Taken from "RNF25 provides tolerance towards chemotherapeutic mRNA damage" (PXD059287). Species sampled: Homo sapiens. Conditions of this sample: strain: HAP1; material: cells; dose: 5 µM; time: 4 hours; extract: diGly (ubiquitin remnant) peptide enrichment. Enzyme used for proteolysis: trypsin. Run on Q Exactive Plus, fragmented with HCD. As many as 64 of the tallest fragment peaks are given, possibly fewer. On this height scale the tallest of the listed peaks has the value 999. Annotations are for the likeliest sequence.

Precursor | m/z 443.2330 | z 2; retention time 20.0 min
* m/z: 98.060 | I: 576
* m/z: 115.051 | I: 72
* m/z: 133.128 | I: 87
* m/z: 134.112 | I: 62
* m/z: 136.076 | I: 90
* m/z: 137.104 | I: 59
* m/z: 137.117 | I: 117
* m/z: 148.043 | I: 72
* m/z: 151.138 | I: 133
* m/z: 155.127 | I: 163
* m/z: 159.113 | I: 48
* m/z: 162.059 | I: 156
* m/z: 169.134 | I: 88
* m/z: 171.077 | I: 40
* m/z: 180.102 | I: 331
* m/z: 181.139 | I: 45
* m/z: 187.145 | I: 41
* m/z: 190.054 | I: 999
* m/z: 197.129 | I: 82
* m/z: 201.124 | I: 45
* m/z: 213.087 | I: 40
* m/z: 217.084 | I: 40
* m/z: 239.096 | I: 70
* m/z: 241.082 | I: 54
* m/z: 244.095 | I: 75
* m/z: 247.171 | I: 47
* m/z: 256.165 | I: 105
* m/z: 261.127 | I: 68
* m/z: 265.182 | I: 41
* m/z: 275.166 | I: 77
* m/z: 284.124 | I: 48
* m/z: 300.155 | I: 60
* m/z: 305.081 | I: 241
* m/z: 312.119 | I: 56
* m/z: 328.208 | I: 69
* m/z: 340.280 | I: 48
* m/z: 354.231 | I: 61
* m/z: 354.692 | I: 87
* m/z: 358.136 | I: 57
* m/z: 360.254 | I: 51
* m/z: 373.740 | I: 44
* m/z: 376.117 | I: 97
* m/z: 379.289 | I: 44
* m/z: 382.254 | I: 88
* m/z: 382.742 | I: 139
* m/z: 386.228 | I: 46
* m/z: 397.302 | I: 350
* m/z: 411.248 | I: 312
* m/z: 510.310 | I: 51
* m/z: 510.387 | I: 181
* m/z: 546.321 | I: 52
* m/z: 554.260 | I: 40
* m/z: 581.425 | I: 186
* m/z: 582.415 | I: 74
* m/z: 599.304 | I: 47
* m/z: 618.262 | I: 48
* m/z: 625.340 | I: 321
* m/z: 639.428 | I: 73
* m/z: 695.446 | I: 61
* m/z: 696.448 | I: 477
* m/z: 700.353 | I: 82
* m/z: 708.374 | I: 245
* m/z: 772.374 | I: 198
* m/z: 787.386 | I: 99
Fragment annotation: 155.127 is y1+ +K(+8), 382.254 is y3+ +NL, 510.310 is y4+ +Q, 625.340 is y5+ +D, 772.374 is y6+ +M(ox), 261.127 is b2+ +LM(ox), 137.117 is y1-H2O+, 708.374 is y6-CH4SO+, 197.129 is b2-CH4SO+, 554.260 is b5-CH4SO+
Possible sequences:
1) LM(ox)DQNLK(+8), probability 90%
Chemical formula: C30[13C]6H64N8[15N]2O13S
Calculated mass: 884.4517 Da
Mass error: -0.3 ppm